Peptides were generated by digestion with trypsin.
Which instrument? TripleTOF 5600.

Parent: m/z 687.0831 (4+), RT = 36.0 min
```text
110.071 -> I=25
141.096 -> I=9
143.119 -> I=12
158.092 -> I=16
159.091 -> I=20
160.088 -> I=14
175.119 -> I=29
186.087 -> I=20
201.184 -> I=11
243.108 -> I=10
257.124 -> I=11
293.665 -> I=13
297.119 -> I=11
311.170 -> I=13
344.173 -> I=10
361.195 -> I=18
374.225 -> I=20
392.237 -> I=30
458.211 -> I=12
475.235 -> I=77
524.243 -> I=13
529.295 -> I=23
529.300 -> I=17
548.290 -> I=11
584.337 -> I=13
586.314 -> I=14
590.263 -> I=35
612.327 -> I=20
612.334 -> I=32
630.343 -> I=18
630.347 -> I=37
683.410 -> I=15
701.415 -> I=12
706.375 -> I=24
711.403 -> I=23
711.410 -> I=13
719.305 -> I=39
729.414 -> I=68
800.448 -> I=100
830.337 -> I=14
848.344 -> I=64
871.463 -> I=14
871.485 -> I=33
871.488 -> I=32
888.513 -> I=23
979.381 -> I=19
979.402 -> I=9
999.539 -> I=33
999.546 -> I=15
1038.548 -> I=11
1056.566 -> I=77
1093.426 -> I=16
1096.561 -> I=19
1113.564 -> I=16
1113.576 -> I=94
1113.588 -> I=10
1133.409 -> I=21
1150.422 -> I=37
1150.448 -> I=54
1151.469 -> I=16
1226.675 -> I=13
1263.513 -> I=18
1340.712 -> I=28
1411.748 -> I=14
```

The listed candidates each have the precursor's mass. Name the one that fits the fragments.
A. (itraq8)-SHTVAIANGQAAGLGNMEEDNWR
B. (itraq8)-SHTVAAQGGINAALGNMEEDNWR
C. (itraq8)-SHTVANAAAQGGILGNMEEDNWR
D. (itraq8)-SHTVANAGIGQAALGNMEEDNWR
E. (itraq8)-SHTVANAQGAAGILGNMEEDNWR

The answer is B. How many b and y ions does each candidate match? 14 for A, 21 for B, 15 for C, 17 for D and 15 for E.

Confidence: secure
Peak assignments: {"110.07": "Imm-H", "158.09": "y1-NH3+", "159.09": "Imm-W", "175.12": "y1+", "186.09": "QG internal", "243.11": "QGG internal", "257.12": "AQG internal", "344.17": "y2-NH3+", "361.20": "y2+", "392.24": "b1+", "458.21": "y3-NH3+", "475.24": "y3+", "529.30": "b2+", "548.29": "b9-H2O++", "590.26": "y4+", "612.33": "b3-H2O+", "630.35": "b3+", "701.42": "a4+", "706.38": "b12++", "711.41": "b4-H2O+", "719.31": "y5+", "729.41": "b4+", "800.45": "b5+", "830.34": "y6-H2O+", "848.34": "y6+", "871.49": "b6+", "979.38": "y7+", "999.55": "b7+", "1038.55": "b8-H2O+", "1056.57": "b8+", "1093.43": "y8+", "1096.56": "b9-NH3+", "1113.59": "b9+", "1150.45": "y9+", "1226.68": "b10+", "1340.71": "b11+", "1411.75": "b12+"}